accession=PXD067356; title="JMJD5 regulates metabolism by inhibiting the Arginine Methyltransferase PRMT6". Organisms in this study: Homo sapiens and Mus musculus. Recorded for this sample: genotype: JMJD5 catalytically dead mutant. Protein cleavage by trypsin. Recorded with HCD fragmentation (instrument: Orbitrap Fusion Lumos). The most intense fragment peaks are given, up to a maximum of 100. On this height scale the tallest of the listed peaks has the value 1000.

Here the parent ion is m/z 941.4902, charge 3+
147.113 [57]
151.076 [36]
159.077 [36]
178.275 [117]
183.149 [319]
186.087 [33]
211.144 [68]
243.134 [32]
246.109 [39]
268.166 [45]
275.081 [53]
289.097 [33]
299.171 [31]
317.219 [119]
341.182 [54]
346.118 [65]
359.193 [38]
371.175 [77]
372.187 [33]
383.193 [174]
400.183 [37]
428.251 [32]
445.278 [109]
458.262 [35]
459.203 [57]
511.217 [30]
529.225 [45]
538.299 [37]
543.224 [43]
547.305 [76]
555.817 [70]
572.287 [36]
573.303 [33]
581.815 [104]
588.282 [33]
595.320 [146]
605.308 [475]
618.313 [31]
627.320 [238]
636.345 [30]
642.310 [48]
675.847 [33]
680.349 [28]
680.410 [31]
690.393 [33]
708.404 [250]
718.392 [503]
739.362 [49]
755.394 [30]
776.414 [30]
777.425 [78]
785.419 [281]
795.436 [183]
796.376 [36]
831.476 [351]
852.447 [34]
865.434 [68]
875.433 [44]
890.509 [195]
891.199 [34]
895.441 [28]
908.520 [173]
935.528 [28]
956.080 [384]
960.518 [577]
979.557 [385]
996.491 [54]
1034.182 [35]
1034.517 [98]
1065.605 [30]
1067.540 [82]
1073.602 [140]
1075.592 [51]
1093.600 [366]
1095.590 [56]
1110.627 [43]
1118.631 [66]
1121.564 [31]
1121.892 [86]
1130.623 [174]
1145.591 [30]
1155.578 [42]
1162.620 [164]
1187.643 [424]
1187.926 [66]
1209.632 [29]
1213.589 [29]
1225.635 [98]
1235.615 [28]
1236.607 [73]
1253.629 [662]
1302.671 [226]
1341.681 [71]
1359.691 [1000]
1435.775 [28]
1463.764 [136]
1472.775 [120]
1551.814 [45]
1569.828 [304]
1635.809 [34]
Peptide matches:
1) SASLVHLSLANC(+57.02)PIGDGGLEIIC(+57.02)QGIK, 0.99
Modifications: carbamidomethylation on C12 and carbamidomethylation on C23; Molecular formula: C121H204N34O39S2; Calculated monoisotopic mass: 2821.4466 Da; Intensity explained: 82%; Bond coverage: 24 of 26; Species: Homo sapiens; Precursor neutral mass: 2821.449 Da; Order not shown by the fragments: S1-A2, G25-I26
Interpreted peaks: 147.113: y1; 317.219: y3; 445.278: y4; 605.308: y5; 718.392: y6; 831.476: y7; 960.518: y8; 1073.602: y9; 1130.623: y10; 1187.643: y11; 1302.671: y12; 1359.691: y13; 680.349: y13²⁺; 1472.775: y14; 1569.828: y15; 785.419: y15²⁺; 865.434: y16²⁺; 159.077: b2; 246.109: b3; 359.193: b4; 458.262: b5; 595.320: b6; 708.404: b7; 795.436: b8; 908.520: b9; 979.557: b10; 1093.600: b11; 547.305: b11²⁺; 1253.629: b12; 627.320: b12²⁺; 675.847: b13²⁺; 1463.764: b14; 1635.809: b16; 875.433: b18²⁺; 996.491: b20²⁺; 428.251: y4-NH3; 588.282: y5-NH3; 1341.681: y13-H2O; 1551.814: y15-H2O; 776.414: y15-H2O²⁺; 341.182: b4-H2O; 690.393: b7-H2O; 777.425: b8-H2O; 890.509: b9-H2O; 1075.592: b11-H2O; 538.299: b11-H2O²⁺; 1235.615: b12-H2O; 1236.607: b12-NH3; 618.313: b12-H2O²⁺; 680.410: a7; 1065.605: a11; 1225.635: a12; 1435.775: a14; 183.149: int(PI-CO); 186.087: int(AN); 211.144: int(PI); 243.134: int(LE); 268.166: int(PIG); 275.081: int(NC(+57.02)); 289.097: int(C(+57.02)Q); 299.171: int(LAN); 346.118: int(ANC(+57.02)); 371.175: int(C(+57.02)PI); 383.193: int(PIGD); 459.203: int(LANC(+57.02))